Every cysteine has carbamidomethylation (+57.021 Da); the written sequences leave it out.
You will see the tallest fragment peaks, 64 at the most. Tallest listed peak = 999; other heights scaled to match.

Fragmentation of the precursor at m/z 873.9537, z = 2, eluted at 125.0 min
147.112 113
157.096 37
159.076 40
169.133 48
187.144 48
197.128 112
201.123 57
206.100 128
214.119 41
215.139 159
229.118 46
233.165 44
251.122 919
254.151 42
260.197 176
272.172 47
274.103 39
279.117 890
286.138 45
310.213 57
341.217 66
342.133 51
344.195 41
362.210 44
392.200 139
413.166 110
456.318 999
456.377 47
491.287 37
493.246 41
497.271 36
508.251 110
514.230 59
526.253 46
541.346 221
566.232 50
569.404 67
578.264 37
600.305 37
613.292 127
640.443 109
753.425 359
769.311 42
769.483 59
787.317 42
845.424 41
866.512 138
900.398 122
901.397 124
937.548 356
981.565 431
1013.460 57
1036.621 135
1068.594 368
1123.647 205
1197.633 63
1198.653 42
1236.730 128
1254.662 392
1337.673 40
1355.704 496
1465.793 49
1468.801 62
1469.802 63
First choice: MFITGESPDEALPVLK
Confidence in the match: very strong
Modifications: none
Backbone bonds with an ion: 12 of 15
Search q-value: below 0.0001
Measured neutral mass: 1745.893 Da
Residues whose order the peaks leave open: M1-F2, P8-D9, P13-V14
Fragment matches: 147.11 = y1, 260.20 = y2, 456.32 = y4, 569.40 = y5, 640.44 = y6, 769.48 = y7, 981.57 = y9, 491.29 = y9^2, 1068.59 = y10, 1197.63 = y11, 1254.66 = y12, 1355.70 = y13, 1468.80 = y14, 279.12 = b2, 392.20 = b3, 493.25 = b4, 866.51 = y8-H2O, 251.12 = a2, 159.08 = internal TG, 169.13 = internal PV-CO, 187.14 = internal IT-CO, 197.13 = internal PV, 215.14 = internal IT, 274.10 = internal GES, 310.21 = internal LPV, 342.13 = internal PDE, 344.20 = internal FIT-H2O, 362.21 = internal FIT, 413.17 = internal PDEA, 526.25 = internal PDEAL, 1469.80 = y14 13C

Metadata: The sample: organism: Bdellovibrio bacteriovorus; material: cells; extract: whole cell extract; method: Q Exactive, HCD, 120 min gradient. Peptides were produced with trypsin as the protease. For these spectra the fragmentation method was HCD.